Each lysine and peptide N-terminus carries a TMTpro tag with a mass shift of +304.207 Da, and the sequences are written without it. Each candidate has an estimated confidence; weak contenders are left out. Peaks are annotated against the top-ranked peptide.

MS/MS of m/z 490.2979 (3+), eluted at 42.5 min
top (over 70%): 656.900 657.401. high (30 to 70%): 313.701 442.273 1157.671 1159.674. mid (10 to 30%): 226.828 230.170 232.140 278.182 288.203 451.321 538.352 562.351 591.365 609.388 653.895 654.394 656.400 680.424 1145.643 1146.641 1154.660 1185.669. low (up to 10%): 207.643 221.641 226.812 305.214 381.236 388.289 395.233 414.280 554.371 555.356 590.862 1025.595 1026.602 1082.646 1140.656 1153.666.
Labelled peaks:
y1	451.321
y2	538.352
y3	609.388
y4	680.424
b1	442.273
b1(2+)	221.641
b2	555.356
b2(2+)	278.182
b3(2+)	313.701
b4(2+)	395.233
a1	414.280
tag ion	305.214
Call: HIAYAASK (almost certain)
Modified residues: only the fixed ones
Elemental formula: C55[13C]14H111N13[15N]4O17
Error: +1.6 ppm
Cleavages seen: 7 of 7
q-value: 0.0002
Neutral mass: 1467.872 Da
Order not shown by the fragments: none

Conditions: Protease: trypsin. MS/MS acquired on Orbitrap Fusion Lumos.